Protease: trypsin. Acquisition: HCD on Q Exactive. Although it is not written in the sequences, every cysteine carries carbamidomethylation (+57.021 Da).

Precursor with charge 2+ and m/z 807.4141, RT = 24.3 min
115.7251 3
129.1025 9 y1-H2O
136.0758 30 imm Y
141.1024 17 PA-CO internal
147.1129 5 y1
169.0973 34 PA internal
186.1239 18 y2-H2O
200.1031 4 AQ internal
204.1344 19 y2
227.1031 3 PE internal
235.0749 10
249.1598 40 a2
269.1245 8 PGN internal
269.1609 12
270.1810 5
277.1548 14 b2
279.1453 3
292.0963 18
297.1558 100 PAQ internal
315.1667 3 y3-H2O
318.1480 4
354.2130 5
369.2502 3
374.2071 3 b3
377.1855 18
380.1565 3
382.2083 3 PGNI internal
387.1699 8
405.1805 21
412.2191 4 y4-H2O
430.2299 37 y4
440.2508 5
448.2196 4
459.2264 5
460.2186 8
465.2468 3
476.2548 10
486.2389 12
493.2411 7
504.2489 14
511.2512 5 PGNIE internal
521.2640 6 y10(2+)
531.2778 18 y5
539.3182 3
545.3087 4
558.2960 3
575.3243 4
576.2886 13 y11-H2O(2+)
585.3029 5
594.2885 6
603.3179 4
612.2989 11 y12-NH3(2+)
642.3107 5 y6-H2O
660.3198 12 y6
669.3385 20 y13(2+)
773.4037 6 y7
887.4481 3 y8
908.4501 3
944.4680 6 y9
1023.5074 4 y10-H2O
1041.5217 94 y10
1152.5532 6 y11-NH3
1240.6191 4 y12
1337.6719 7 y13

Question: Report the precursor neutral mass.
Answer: (m/z − 1.00728) × 2 = 1612.814 Da.

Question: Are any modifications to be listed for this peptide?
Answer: Nope.

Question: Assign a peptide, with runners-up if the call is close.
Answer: YLPAQPGNIETPEGK (almost certain, 99%)

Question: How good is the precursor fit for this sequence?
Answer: m/z (calc) = 807.4121; error = +2.5 ppm.